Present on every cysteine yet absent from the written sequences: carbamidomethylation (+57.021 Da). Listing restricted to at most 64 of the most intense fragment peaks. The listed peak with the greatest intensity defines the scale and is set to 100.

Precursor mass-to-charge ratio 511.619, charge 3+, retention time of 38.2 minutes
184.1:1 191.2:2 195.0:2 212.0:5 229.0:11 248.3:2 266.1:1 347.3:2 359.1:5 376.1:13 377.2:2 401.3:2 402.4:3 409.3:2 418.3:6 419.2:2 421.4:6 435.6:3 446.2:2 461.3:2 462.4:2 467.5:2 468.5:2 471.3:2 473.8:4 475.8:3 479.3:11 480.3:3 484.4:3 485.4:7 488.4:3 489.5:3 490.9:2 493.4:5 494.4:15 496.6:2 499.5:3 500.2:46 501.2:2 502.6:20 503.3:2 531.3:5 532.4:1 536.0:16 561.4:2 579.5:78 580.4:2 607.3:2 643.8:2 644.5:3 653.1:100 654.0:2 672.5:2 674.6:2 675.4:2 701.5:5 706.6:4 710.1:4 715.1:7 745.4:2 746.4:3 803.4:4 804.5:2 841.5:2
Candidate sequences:
- NNFSTKPNVIAVTK (99%)
Intensity explained: 57%
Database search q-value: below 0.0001
Observed mass: 1531.835 Da
Labelled peaks: 212.0 b2-NH3, 229.0 b2, 359.1 b3-NH3, 376.1 b3, 377.2 b3 M+1, 418.3 y4, 419.2 y4 M+1, 421.4 y8++, 446.2 b4-NH3, 485.4 y9++, 531.3 y5, 532.4 y5 M+1, 536.0 y10++, 579.5 y11++, 653.1 y12++, 710.1 y13++

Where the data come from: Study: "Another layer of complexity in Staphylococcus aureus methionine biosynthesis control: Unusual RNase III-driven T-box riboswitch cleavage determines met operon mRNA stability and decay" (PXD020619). Sample organism: Staphylococcus aureus subsp. aureus str. Newman. Recorded for this sample: strain: Newman; material: cells; medium: chemically defined medium without methionine; treatment: methionine addition after methionine deprivation; dose: 10 mM methionine; time: 60 min after methionine addition; method: Orbitrap Elite, label-free. Protein cleavage by trypsin. Acquired with CID fragmentation. Expect fragment mass errors of up to 0.5 m/z.